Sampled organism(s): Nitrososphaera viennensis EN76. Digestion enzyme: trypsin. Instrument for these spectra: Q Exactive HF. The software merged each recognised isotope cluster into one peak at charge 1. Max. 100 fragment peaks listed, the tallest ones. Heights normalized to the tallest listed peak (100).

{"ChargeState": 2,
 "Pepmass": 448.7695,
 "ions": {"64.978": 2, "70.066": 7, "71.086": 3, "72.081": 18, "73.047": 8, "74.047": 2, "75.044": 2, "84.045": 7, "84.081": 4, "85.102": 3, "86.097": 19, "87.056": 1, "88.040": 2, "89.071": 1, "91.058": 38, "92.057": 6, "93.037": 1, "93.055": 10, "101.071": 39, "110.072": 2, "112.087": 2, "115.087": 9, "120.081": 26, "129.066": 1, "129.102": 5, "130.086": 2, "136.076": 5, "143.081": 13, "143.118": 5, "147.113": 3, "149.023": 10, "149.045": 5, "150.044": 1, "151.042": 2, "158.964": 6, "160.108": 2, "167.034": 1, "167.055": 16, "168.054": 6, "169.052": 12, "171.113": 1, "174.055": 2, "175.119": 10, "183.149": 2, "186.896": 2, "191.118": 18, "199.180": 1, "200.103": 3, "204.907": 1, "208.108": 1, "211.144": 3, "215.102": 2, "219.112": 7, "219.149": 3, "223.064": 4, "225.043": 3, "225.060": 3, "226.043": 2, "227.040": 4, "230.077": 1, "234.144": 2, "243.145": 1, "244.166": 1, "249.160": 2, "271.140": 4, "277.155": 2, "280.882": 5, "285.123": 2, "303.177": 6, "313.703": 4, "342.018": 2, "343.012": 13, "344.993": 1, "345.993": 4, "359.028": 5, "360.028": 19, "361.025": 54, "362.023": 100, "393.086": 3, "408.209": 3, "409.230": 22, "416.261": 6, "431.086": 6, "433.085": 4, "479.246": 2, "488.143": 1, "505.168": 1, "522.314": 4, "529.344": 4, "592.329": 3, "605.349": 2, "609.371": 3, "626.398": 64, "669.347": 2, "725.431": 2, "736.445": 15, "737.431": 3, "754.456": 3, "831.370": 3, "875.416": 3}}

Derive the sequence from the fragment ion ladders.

The precursor at m/z 448.7695 with charge 2+ has a neutral mass of 895.524 Da.

y series, reading in from the C-terminus, initial value water plus a proton (19.018):
y1 175.119: +156.101 = R
y 303.177: +128.058 = possibly Q, or A + G (order not shown)
y 416.261: +113.084 = L/I
y 529.344: +113.083 = L/I
y 626.398: +97.054 = P
y 754.456: +128.058 = Q
How far from the last y ion to MH+? 142.08 = possibly A + A

The b ladder begins at 1.007 (a proton) and is read from the N-terminus:
b2 143.081: +142.074 = possibly A + A
b3 271.140: +128.059 = Q

So far the sequence reads [142.074 Da]QPLL[128.058 Da]R, with masses in place of the unread parts. L = Leu or Ile.

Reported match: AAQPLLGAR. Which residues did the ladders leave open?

- AA: calculated 142.074, observed 142.074
- GA: calculated 128.059, observed 128.058
The peptide's calculated mass is 895.524 Da.

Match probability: 0.99
Assigned peaks: 70.07 (P immonium), 84.05 (Q-NH3 immonium), 86.10 (L/I immonium), 101.07 (Q immonium), 112.09 (R-NH3 immonium), 115.09 (a2), 143.08 (b2), 175.12 (y1), 243.15 (a3), 271.14 (b3), 303.18 (y3), 313.70 (y6++), 416.26 (y4), 529.34 (y5), 609.37 (y6-NH3), 626.40 (y6), 737.43 (y7-NH3), 754.46 (y7)